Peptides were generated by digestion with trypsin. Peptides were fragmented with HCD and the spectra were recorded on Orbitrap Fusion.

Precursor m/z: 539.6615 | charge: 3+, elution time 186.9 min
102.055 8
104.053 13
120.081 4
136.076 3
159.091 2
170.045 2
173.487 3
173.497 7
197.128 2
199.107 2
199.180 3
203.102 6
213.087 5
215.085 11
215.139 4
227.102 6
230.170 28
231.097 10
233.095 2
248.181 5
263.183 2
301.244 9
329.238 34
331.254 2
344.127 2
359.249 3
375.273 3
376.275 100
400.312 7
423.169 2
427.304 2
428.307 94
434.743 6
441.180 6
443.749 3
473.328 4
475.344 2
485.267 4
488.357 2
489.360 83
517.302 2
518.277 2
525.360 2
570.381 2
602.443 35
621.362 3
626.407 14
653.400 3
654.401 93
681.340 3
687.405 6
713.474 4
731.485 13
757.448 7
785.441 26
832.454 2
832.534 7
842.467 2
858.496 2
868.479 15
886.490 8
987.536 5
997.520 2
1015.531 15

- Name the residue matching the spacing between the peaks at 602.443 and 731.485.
  The gap comes to 129.042. The residue that fits is glutamate (E), residue mass 129.043.

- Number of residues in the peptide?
  Residues: 10.

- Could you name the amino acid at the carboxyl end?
  It is lysine (K).

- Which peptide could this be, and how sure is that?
  1. [TMT6plex]-VVPEMTELLK[TMT6plex] (prob. 0.99)

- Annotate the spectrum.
  - y1, 376.275
- b2, 428.307
- b4, 654.401
- y2, 489.360
- y3, 602.443
- b1, 329.238
- cleaved tag, 230.170
- b5, 785.441
- b7, 1015.531
- b6-18, 868.479
- a4, 626.407
- imm. M, 104.053
- y4, 731.485
- int MT-18, 215.085
- int TE, 231.097
- a1, 301.244
- b6, 886.490
- imm. E, 102.055
- a5, 757.448
- y5, 832.534
- a2, 400.312
- int PE, 227.102
- int TE-28, 203.102
- a7, 987.536
- int TE-18, 213.087
- y4-18, 713.474
- y1-17, 359.249
- b7-18, 997.520
- b3, 525.360
- int MT, 233.095
- int PE-28, 199.107
- a6, 858.496
- int VP, 197.128